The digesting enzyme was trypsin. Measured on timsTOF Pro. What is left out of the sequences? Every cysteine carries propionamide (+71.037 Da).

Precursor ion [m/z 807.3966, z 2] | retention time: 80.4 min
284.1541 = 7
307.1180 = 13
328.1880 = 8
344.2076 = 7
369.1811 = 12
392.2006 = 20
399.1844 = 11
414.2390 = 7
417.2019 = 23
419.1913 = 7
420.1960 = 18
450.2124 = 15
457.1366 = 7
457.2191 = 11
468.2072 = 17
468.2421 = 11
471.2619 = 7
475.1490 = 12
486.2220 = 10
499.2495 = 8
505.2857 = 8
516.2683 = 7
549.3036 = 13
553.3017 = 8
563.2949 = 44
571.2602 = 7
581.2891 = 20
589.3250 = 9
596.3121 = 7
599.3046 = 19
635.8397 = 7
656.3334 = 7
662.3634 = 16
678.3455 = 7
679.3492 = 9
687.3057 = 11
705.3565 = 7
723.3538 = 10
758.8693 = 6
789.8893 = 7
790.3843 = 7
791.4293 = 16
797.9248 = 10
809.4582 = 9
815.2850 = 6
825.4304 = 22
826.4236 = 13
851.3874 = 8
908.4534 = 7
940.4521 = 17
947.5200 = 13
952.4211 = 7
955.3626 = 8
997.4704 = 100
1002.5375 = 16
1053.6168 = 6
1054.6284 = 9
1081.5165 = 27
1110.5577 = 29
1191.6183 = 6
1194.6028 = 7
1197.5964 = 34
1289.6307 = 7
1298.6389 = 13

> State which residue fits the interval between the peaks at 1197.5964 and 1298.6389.
Gap of 101.0425 observed, consistent with residue mass 101.0477 for threonine (T).

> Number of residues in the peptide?
Length: 14 residues.

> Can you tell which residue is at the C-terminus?
Arginine, R.

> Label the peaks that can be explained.
y3 +TCR (450.2124); y4 +L (563.2949); y5 +V (662.3634); y6 +Y (825.4304); y7 +D (940.4521); y8 +G (997.4704); y8^2+ (499.2495); y9 +L (1110.5577); y10 +S (1197.5964); y10^2+ (599.3046); y11 +T (1298.6389); b4 (417.2019); b9 (952.4211); b4-H2O (399.1844); b5-H2O (486.2220); b7-H2O (656.3334)

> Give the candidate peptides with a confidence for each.
DSLTSLGDYVLTCR
ID confidence: very strong

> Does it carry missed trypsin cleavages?
No missed sites.

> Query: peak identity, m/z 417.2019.
mz=417.2019; ion=b4; description=the first 4 residues (DSLT), charge 1+